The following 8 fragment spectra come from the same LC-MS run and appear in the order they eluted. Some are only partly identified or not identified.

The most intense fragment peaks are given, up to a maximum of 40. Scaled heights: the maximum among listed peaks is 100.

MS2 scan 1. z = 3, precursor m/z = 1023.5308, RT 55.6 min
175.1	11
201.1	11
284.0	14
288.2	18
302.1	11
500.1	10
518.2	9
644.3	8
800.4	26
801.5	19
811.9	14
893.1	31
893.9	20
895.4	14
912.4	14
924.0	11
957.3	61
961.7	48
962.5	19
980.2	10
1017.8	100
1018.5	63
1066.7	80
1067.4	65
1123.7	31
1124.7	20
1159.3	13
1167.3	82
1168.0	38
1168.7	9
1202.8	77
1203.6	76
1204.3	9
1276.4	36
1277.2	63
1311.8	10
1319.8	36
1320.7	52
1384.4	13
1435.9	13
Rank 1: EATESFASNPIHYRPVAVALDTKGPEIR, near certain, 99%
Mods: none
Mass error: -0.7 ppm
Share of listed intensity explained: 62%
Bond coverage: 15 of 27
Peak labels:
175.1	11	y1
201.1	11	b2
284.0	14	b3-H2O
288.2	18	y2
302.1	11	b3
500.1	10	b5-H2O
518.2	9	b5
644.3	8	?
800.4	26	y7
801.5	19	?
811.9	14	y15^2+
893.1	31	y16^2+
893.9	20	?
895.4	14	?
912.4	14	?
924.0	11	?
957.3	61	y26^3+
961.7	48	y17^2+
962.5	19	?
980.2	10	?
1017.8	100	precursor-H2O^3+
1018.5	63	y18^2+
1066.7	80	y19^2+
1067.4	65	?
1123.7	31	y20^2+
1124.7	20	?
1159.3	13	?
1167.3	82	y21^2+
1168.0	38	?
1168.7	9	?
1202.8	77	y22^2+
1203.6	76	?
1204.3	9	?
1276.4	36	y23^2+
1277.2	63	?
1311.8	10	?
1319.8	36	y24^2+
1320.7	52	?
1384.4	13	y25^2+
1435.9	13	?

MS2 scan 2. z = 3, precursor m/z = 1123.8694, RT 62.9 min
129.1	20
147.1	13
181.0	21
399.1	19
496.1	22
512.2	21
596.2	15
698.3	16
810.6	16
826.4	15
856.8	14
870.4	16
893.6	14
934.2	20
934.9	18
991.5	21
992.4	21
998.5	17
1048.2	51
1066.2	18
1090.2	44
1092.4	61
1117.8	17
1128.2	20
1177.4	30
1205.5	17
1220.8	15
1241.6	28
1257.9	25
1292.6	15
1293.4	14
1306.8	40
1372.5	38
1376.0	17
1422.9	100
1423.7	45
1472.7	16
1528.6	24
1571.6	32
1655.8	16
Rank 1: IDPTVTMMQVEEKPDVTYSDVGGCKEQIEK, very likely, 90%
Mods: none
Mass error: +1.1 ppm
Share of listed intensity explained: 55%
Bond coverage: 14 of 29
Peak labels:
129.1	20	y1-H2O
147.1	13	y1
181.0	21	?
399.1	19	a4
496.1	22	y9^2+
512.2	21	?
596.2	15	?
698.3	16	?
810.6	16	?
826.4	15	?
856.8	14	?
870.4	16	?
893.6	14	?
934.2	20	?
934.9	18	y17^2+
991.5	21	y9
992.4	21	?
998.5	17	y18^2+
1048.2	51	y28^3+
1066.2	18	?
1090.2	44	y10
1092.4	61	?
1117.8	17	precursor-H2O^3+
1128.2	20	?
1177.4	30	y21^2+
1205.5	17	y11
1220.8	15	?
1241.6	28	?
1257.9	25	?
1292.6	15	y12
1293.4	14	?
1306.8	40	y23^2+
1372.5	38	y24^2+
1376.0	17	?
1422.9	100	y25^2+
1423.7	45	?
1472.7	16	y26^2+
1528.6	24	?
1571.6	32	y28^2+
1655.8	16	y15

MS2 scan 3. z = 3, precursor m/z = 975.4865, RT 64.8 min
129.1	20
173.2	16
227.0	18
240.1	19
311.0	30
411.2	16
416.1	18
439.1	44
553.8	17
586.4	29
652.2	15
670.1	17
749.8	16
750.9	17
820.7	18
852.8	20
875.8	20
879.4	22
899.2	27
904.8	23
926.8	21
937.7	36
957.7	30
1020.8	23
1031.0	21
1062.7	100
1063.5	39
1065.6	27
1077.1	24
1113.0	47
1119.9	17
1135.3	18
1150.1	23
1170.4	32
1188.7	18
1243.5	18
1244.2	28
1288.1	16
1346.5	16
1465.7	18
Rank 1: [Gln->pyro-Glu]-QQAQFTNPETPGYVGFANLPNQVHRK, very likely, 90%
Mods: cyclisation to pyroglutamate on the N-terminus
Mass error: +0.4 ppm
Share of listed intensity explained: 39%
Bond coverage: 8 of 25
Peak labels:
129.1	20	y1-H2O
173.2	16	?
227.0	18	?
240.1	19	b2
311.0	30	b3
411.2	16	a4
416.1	18	?
439.1	44	b4
553.8	17	?
586.4	29	b5
652.2	15	?
670.1	17	b6-NH3
749.8	16	?
750.9	17	?
820.7	18	?
852.8	20	?
875.8	20	?
879.4	22	?
899.2	27	y16^2+
904.8	23	?
926.8	21	b25^3+
937.7	36	?
957.7	30	?
1020.8	23	?
1031.0	21	?
1062.7	100	y19^2+
1063.5	39	?
1065.6	27	?
1077.1	24	?
1113.0	47	?
1119.9	17	y20^2+
1135.3	18	?
1150.1	23	?
1170.4	32	y21^2+
1188.7	18	?
1243.5	18	y22^2+ or b23^2+
1244.2	28	?
1288.1	16	?
1346.5	16	?
1465.7	18	?

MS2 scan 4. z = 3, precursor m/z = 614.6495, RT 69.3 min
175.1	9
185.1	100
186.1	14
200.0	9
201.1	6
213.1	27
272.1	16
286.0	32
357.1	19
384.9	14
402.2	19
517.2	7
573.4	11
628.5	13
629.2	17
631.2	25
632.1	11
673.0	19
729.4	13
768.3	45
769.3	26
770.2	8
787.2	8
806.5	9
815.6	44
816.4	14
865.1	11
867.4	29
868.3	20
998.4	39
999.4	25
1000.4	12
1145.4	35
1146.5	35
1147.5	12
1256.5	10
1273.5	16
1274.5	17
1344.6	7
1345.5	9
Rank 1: IVGDLAQFMVHNDLNR, near certain, 99%
Mods: none
Mass error: +0.7 ppm
Share of listed intensity explained: 74%
Bond coverage: 14 of 15
Peak labels:
175.1	9	y1
185.1	100	a2
186.1	14	?
200.0	9	?
201.1	6	?
213.1	27	b2
272.1	16	y2-NH3
286.0	32	?
357.1	19	a4
384.9	14	?
402.2	19	y3
517.2	7	y4
573.4	11	y9^2+
628.5	13	?
629.2	17	?
631.2	25	y5
632.1	11	y5 M+1
673.0	19	y11^2+
729.4	13	y12^2+
768.3	45	y6
769.3	26	y6 M+1
770.2	8	?
787.2	8	y13^2+
806.5	9	y14-H2O^2+
815.6	44	y14^2+
816.4	14	?
865.1	11	y15^2+
867.4	29	y7
868.3	20	y7 M+1
998.4	39	y8
999.4	25	y8 M+1
1000.4	12	?
1145.4	35	y9
1146.5	35	?
1147.5	12	?
1256.5	10	y10-NH3
1273.5	16	y10
1274.5	17	?
1344.6	7	y11
1345.5	9	?

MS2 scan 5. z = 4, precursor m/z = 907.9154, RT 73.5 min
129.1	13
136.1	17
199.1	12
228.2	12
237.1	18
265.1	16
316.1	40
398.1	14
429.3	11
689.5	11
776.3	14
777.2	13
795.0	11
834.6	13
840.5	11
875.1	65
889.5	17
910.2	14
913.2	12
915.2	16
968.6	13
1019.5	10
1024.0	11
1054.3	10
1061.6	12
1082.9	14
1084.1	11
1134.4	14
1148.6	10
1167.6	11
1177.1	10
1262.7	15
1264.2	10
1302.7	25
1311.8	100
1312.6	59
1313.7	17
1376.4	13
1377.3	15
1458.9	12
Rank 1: SDIINATYEPTEEECEWKVEEEDISGDLKEK, very likely, 90%
Mods: none
Mass error: +0.7 ppm
Share of listed intensity explained: 49%
Bond coverage: 10 of 30
Peak labels:
129.1	13	y1-H2O
136.1	17	immonium Y
199.1	12	?
228.2	12	?
237.1	18	?
265.1	16	?
316.1	40	b3
398.1	14	?
429.3	11	b4
689.5	11	y6
776.3	14	y7
777.2	13	?
795.0	11	?
834.6	13	?
840.5	11	?
875.1	65	y22^3+
889.5	17	y8
910.2	14	?
913.2	12	b16^2+
915.2	16	?
968.6	13	?
1019.5	10	y17^2+
1024.0	11	?
1054.3	10	?
1061.6	12	?
1082.9	14	?
1084.1	11	?
1134.4	14	?
1148.6	10	?
1167.6	11	?
1177.1	10	?
1262.7	15	y11
1264.2	10	?
1302.7	25	y22-H2O^2+
1311.8	100	y22^2+
1312.6	59	?
1313.7	17	?
1376.4	13	y23^2+
1377.3	15	?
1458.9	12	?

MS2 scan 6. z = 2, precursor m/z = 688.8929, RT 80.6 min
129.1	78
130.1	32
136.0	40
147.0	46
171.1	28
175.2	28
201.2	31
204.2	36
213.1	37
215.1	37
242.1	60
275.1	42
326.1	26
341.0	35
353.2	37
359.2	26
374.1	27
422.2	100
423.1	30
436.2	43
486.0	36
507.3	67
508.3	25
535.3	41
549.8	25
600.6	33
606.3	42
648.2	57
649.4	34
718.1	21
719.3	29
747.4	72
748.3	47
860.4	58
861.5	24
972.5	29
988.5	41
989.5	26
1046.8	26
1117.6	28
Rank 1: ASTEQLVLIFAGK, near certain, 99%
Mods: none
Mass error: +0.1 ppm
Share of listed intensity explained: 49%
Bond coverage: 10 of 12
Peak labels:
129.1	78	y1-H2O
130.1	32	?
136.0	40	?
147.0	46	y1
171.1	28	?
175.2	28	?
201.2	31	?
204.2	36	y2
213.1	37	?
215.1	37	?
242.1	60	b3-H2O
275.1	42	y3
326.1	26	?
341.0	35	?
353.2	37	?
359.2	26	?
374.1	27	y7^2+
422.2	100	y4
423.1	30	y4 M+1
436.2	43	?
486.0	36	?
507.3	67	?
508.3	25	?
535.3	41	y5
549.8	25	?
600.6	33	?
606.3	42	?
648.2	57	y6
649.4	34	?
718.1	21	?
719.3	29	?
747.4	72	y7
748.3	47	?
860.4	58	y8
861.5	24	y8 M+1
972.5	29	?
988.5	41	y9
989.5	26	y9 M+1
1046.8	26	?
1117.6	28	y10

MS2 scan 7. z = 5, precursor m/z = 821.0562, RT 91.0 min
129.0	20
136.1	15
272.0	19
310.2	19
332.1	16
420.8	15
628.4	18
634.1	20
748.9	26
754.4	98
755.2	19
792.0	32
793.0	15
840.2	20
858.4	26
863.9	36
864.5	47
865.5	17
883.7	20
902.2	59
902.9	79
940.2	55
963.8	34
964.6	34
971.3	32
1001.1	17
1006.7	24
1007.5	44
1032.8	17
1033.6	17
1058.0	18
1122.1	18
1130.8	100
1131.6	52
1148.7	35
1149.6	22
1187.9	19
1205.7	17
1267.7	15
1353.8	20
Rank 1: KEGNASGITLLEALDCIIPPQRPTNKPLRLPLQDVYK, very likely, 90%
Mods: none
Mass error: -0.2 ppm
Share of listed intensity explained: 51%
Bond coverage: 11 of 36
Peak labels:
129.0	20	y1-H2O
136.1	15	immonium Y
272.0	19	?
310.2	19	y2
332.1	16	?
420.8	15	?
628.4	18	?
634.1	20	?
748.9	26	?
754.4	98	y19^3+
755.2	19	?
792.0	32	y20^3+
793.0	15	?
840.2	20	b24^3+ or b9-H2O
858.4	26	b9
863.9	36	y22^3+
864.5	47	?
865.5	17	?
883.7	20	?
902.2	59	y23^3+
902.9	79	?
940.2	55	y24^3+
963.8	34	y25^3+
964.6	34	?
971.3	32	b10
1001.1	17	?
1006.7	24	y26^3+
1007.5	44	?
1032.8	17	?
1033.6	17	y17^2+
1058.0	18	?
1122.1	18	y19-NH3^2+ or y19-H2O^2+
1130.8	100	y19^2+
1131.6	52	?
1148.7	35	?
1149.6	22	?
1187.9	19	?
1205.7	17	?
1267.7	15	b13-NH3
1353.8	20	?

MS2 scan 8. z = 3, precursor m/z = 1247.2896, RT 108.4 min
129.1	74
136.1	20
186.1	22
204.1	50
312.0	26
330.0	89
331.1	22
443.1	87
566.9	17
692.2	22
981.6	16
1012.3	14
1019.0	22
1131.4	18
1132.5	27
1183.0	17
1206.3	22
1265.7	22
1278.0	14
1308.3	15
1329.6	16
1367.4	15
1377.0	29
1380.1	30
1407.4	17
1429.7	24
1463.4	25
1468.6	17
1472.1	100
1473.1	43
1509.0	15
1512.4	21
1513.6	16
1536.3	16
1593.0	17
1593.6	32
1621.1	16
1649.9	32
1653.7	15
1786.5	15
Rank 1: [Acetyl]-SSLLINQPEYSWLKDLGLKEENEGVYSGTWGGK, toss-up, 60%
Peak labels:
129.1	74	y1-H2O
136.1	20	immonium Y
186.1	22	y2-H2O
204.1	50	y2
312.0	26	b3-H2O
330.0	89	b3
331.1	22	?
443.1	87	b4
566.9	17	?
692.2	22	y7
981.6	16	y26^3+
1012.3	14	?
1019.0	22	?
1131.4	18	y21-H2O^2+ or y30-H2O^3+
1132.5	27	?
1183.0	17	?
1206.3	22	?
1265.7	22	?
1278.0	14	?
1308.3	15	?
1329.6	16	?
1367.4	15	?
1377.0	29	?
1380.1	30	?
1407.4	17	?
1429.7	24	?
1463.4	25	?
1468.6	17	?
1472.1	100	y26^2+
1473.1	43	?
1509.0	15	?
1512.4	21	?
1513.6	16	?
1536.3	16	?
1593.0	17	y28^2+
1593.6	32	?
1621.1	16	?
1649.9	32	?
1653.7	15	?
1786.5	15	?

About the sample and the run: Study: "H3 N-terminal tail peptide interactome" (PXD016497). Origin (species): Xenopus laevis. Sample details: material: egg extract; extract: biotinylated H3.3 N-terminal tail peptide pull-down, streptavidin beads. Protein digestion was performed with trypsin. The mass spectrometer used was Orbitrap Fusion, with HCD as the fragmentation method. MS2 resolution: low (0.5 m/z tolerance).